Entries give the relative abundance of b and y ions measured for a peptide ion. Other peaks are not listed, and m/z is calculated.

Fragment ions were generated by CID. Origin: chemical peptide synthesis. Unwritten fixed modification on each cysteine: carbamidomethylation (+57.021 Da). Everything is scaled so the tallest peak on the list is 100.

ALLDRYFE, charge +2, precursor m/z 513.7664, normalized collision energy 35
148.06: 8% <y1>
185.13: 32% <b2>
295.13: 28% <y2>
298.21: 9% <b3>
366.71: 2% <b6++>
413.24: 8% <b4>
421.71: 57% <y6++>
440.24: 19% <b7++>
458.19: 4% <y3>
478.25: 13% <y7++>
569.34: 11% <b5>
614.29: 6% <y4>
729.32: 47% <y5>
732.40: 35% <b6>
842.40: 100% <y6>
879.47: 81% <b7>

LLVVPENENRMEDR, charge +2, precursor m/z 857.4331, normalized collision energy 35
290.15: 30% <y2>
326.24: 25% <b3>
419.19: 3% <y3>
425.31: 9% <b4>
522.36: 3% <b5>
532.23: 28% <y8++>
550.23: 15% <y4>
596.75: 3% <y9++>
645.28: 51% <y10++>
651.41: 3% <b6>
694.81: 16% <y11++>
706.33: 3% <y5>
712.86: 3% <b12++>
744.35: 27% <y12++>
765.45: 4% <b7>
770.38: 4% <b13++>
800.89: 15% <y13++>
820.37: 16% <y6>
894.49: 4% <b8>
949.42: 3% <y7>
1063.46: 9% <y8>
1164.64: 9% <b10>
1192.50: 3% <y9>
1289.55: 19% <y10>
1295.68: 4% <b11>
1424.72: 79% <b12>
1539.75: 100% <b13>

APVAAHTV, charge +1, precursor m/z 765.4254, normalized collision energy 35
268.17: 4% <b3>
339.20: 5% <b4>
356.19: 32% <y3>
410.24: 10% <b5>
427.23: 10% <y4>
498.27: 34% <y5>
547.30: 100% <b6>
597.34: 7% <y6>
648.35: 100% <b7>
694.39: 2% <y7>